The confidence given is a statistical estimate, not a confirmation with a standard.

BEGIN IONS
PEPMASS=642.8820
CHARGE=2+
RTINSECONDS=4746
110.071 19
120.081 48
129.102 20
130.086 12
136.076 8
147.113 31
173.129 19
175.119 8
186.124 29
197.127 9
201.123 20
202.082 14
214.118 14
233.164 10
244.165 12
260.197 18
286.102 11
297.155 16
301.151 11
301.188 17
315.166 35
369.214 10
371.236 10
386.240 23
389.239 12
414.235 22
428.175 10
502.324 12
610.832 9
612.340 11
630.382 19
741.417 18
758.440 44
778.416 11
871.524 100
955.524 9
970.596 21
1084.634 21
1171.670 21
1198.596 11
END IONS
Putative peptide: LSNVLQQIEIK 99%
Modified residues: none
Chemical formula: C57H101N15O18
Theoretical neutral mass: 1283.7449 Da
Mass error: +3.5 ppm
Matched intensity: 71%
Cleavages seen: 10 of 10
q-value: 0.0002
Neutral mass: 1283.749 Da
Fragment annotation: 129.102 y(1)-H2O, 130.086 y(1)-NH3, 147.113 y(1), 173.129 a(2), 186.124 internal NV-CO, 201.123 b(2), 202.082 internal SN, 214.118 internal NV, 260.197 y(2), 297.155 b(3)-H2O, 301.151 internal SNV, 315.166 b(3), 386.240 a(4), 389.239 y(3), 414.235 b(4), 502.324 y(4), 630.382 y(5), 741.417 y(6)-NH3, 758.440 y(6), 871.524 y(7), 970.596 y(8), 1084.634 y(9), 1171.670 y(10)

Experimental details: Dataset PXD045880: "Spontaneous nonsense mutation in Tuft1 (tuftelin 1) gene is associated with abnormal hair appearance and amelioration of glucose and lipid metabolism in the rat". Organism of origin: Rattus norvegicus. The sample: strain: BXH6 recombinant inbred; material: liver; genotype: wild type. Proteolysis: trypsin. Mass spectrometer Orbitrap Exploris 480, fragmentation HCD.